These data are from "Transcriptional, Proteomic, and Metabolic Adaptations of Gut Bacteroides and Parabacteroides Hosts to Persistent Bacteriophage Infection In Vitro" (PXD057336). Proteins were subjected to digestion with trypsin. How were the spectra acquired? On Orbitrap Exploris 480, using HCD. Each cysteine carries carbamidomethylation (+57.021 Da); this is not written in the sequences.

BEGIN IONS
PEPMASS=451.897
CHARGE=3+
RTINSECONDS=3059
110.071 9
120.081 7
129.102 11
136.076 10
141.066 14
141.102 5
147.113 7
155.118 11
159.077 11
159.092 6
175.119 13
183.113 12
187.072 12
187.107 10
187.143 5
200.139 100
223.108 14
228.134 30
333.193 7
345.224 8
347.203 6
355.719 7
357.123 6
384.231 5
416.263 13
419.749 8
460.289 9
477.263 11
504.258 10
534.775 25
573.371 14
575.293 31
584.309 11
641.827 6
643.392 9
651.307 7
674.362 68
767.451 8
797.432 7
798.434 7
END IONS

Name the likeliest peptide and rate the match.
ADVDDAGHLITAR, 99%

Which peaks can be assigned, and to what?
175.119 -> y(1); 347.203 -> y(3); 460.289 -> y(4); 573.371 -> y(5); 355.719 -> y(6)²⁺; 767.451 -> y(7); 384.231 -> y(7)²⁺; 419.749 -> y(8)²⁺; 477.263 -> y(9)²⁺; 534.775 -> y(10)²⁺; 584.309 -> y(11)²⁺; 641.827 -> y(12)²⁺; 187.072 -> b(2); 159.077 -> a(2); 110.071 -> H immonium

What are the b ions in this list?
b2.